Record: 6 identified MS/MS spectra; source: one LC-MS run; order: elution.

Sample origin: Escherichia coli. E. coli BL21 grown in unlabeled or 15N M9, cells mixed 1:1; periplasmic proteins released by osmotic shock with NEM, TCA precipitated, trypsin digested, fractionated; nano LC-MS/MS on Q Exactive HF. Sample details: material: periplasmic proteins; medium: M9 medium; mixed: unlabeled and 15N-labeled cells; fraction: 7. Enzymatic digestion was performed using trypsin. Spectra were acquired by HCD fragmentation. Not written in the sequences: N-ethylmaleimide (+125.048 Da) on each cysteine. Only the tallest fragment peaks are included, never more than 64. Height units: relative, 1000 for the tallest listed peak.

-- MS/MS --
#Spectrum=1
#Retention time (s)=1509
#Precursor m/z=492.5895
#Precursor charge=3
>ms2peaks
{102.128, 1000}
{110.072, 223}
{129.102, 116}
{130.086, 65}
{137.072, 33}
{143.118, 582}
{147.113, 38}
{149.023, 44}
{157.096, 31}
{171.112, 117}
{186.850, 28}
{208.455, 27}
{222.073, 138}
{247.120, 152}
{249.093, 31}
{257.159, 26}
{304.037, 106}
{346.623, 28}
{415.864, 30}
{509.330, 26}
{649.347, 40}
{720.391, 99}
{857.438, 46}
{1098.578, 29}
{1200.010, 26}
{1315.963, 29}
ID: GLM[Oxidation]TTVHATTATQK
Confidence: fairly high
Explained intensity: 43%; Bond coverage: 5 of 13
Annotation: 143.12 -> a2+, 110.07 -> Imm-H, 171.11 -> b2+, 129.10 -> y1-H2O+, 720.39 -> y7+, 130.09 -> y1-NH3+, 857.44 -> y8+, 649.35 -> y6+, 147.11 -> y1+, 257.16 -> y2-H2O+

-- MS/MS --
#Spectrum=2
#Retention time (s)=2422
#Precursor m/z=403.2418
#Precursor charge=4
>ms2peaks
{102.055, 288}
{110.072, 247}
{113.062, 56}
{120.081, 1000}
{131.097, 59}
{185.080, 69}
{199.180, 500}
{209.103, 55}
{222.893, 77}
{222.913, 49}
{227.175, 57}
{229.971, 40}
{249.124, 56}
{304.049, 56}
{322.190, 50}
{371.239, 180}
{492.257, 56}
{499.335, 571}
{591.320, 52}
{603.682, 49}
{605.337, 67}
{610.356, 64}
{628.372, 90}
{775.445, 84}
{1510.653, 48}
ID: LIIAHSTVFEPVRK
Confidence: fairly high
Explained intensity: 78%; Bond coverage: 4 of 13
Annotation: 120.08 -> Imm-F, 499.34 -> y4+, 199.18 -> a2+, 102.06 -> Imm-E, 110.07 -> Imm-H, 628.37 -> y5+, 775.45 -> y6+, 610.36 -> y5-H2O+, 227.18 -> b2+, 209.10 -> internal AH, 591.32 -> y10-H2O++, 322.19 -> internal IAH

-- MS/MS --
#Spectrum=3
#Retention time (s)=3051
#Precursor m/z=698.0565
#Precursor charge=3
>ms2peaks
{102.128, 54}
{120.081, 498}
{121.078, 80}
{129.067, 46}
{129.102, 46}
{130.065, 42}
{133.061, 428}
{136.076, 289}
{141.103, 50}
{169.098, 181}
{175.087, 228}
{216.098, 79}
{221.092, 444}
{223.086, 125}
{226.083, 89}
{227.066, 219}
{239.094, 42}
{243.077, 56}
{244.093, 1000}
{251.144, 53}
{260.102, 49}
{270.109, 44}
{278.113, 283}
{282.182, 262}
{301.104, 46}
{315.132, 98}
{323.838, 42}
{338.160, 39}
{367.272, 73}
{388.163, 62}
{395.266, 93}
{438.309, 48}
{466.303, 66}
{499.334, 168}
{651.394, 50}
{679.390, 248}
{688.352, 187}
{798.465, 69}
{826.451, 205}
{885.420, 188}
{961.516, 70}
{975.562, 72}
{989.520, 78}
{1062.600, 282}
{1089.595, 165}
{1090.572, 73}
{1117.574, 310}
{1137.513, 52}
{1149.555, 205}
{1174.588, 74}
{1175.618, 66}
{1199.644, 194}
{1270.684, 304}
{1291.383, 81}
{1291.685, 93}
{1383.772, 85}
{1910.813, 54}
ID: DQAPALIIAHSTVFEPVRK
Confidence: fairly high
Explained intensity: 40%; Bond coverage: 8 of 18
Annotation: 244.09 -> b2+, 120.08 -> Imm-F, 1270.68 -> y11+, 1062.60 -> y9+, 282.18 -> internal PAL, 227.07 -> b2-NH3+, 1199.64 -> y10+, 499.33 -> y4+, 315.13 -> b3+, 395.27 -> internal PALI, 226.08 -> b2-H2O+, 1383.77 -> y12+, 216.10 -> a2+, 975.56 -> y8+, 129.10 -> y1-H2O+

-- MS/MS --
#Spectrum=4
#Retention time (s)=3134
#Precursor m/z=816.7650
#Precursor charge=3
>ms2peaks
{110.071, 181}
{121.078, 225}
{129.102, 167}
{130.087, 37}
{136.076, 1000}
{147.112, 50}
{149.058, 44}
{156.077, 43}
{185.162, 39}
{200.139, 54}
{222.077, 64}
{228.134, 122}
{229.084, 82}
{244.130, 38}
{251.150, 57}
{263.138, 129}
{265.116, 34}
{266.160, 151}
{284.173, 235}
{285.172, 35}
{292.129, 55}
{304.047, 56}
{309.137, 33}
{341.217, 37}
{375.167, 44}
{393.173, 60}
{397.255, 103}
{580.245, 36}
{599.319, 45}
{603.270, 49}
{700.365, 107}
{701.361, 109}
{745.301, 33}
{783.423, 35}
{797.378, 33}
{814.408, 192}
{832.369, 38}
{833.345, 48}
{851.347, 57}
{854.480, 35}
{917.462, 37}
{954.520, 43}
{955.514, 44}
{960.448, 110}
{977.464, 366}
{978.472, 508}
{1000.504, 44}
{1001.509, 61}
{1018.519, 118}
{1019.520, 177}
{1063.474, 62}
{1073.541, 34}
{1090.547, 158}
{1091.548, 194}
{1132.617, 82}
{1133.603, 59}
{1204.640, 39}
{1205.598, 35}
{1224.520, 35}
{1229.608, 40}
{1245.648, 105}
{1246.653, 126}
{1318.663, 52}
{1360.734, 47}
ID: AGYTADKPLTINLLYNTSDLHK
Confidence: high
Explained intensity: 63%; Bond coverage: 13 of 21
Annotation: 136.08 -> Imm-Y, 977.46 -> y8+, 284.17 -> y2+, 1091.55 -> y9+ iso1, 814.41 -> y7+, 110.07 -> Imm-H, 129.10 -> y1-H2O+, 1090.55 -> y9+, 266.16 -> y2-H2O+, 1246.65 -> b12+ iso1, 228.13 -> internal IN, 1018.52 -> b10+, 960.45 -> y8-NH3+, 700.37 -> y6+, 1245.65 -> b12+, 397.26 -> y3+, 1001.51 -> b10-NH3+, 393.17 -> b4+, 251.15 -> internal LH, 292.13 -> b3+, 200.14 -> internal IN-CO, 147.11 -> y1+, 599.32 -> y5+, 1000.50 -> b10-H2O+, 375.17 -> b4-H2O+, 244.13 -> internal DK, 341.22 -> internal INL, 130.09 -> y1-NH3+, 917.46 -> b9+, 1073.54 -> y9-NH3+, 265.12 -> internal YT, 797.38 -> y7-NH3+

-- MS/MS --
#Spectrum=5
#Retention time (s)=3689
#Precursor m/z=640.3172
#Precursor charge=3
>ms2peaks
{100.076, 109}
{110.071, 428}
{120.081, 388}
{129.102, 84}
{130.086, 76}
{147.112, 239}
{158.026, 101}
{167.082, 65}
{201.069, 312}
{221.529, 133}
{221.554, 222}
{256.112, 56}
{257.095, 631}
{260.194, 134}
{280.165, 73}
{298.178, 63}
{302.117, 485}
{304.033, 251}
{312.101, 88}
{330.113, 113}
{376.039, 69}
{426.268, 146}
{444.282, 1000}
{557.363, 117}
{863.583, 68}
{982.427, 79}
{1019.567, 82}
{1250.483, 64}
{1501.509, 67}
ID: CTFTNHAFDSLIPSLK
Confidence: fairly high
Explained intensity: 64%; Bond coverage: 6 of 15
Annotation: 444.28 -> y4+, 302.12 -> a2+, 110.07 -> Imm-H, 120.08 -> Imm-F, 201.07 -> a1+, 147.11 -> y1+, 426.27 -> y4-H2O+, 260.19 -> y2+, 557.36 -> y5+, 330.11 -> b2+, 312.10 -> b2-H2O+, 129.10 -> y1-H2O+, 1019.57 -> y9+, 130.09 -> y1-NH3+

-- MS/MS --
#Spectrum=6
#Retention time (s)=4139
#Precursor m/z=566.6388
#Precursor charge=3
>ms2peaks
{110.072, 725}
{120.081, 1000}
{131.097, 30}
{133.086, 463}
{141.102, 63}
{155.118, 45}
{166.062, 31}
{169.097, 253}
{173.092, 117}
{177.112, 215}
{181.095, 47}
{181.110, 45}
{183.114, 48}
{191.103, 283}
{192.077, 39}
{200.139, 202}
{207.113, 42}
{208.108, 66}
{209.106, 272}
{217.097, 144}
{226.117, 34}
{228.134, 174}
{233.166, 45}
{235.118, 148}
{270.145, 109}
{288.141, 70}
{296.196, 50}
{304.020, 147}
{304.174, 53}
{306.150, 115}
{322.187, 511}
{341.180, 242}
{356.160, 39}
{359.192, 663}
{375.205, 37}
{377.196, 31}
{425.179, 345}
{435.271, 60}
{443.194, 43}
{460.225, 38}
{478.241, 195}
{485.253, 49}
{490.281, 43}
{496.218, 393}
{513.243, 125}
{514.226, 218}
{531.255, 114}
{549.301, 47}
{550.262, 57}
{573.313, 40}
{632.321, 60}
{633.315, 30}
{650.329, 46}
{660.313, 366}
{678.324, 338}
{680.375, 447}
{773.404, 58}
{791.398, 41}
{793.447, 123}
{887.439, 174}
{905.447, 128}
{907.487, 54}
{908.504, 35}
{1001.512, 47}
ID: QPFSAFINILAHPATA
Confidence: high
Explained intensity: 71%; Bond coverage: 9 of 15
Annotation: 120.08 -> Imm-F, 110.07 -> Imm-H, 359.19 -> y4+, 322.19 -> internal LAH, 680.38 -> y7+, 660.31 -> b6-H2O+, 678.32 -> b6+, 191.10 -> y2+, 169.10 -> internal PA, 341.18 -> y4-H2O+, 514.23 -> b5-NH3+, 200.14 -> internal IN-CO, 478.24 -> y5-H2O+, 228.13 -> internal IN, 887.44 -> b8-H2O+, 235.12 -> internal HP, 905.45 -> b8+, 513.24 -> b5-H2O+, 793.45 -> y8+, 173.09 -> y2-H2O+, 531.26 -> b5+, 270.15 -> internal PAT, 208.11 -> b2-H2O+, 141.10 -> internal PA-CO, 435.27 -> internal ILAH, 773.40 -> b7-H2O+, 550.26 -> internal PFSAF, 907.49 -> y9+, 1001.51 -> b9-NH3+, 650.33 -> a6+, 443.19 -> b4-NH3+, 791.40 -> b7+, 356.16 -> b3-NH3+, 460.23 -> b4+, 375.21 -> internal FIN, 226.12 -> b2+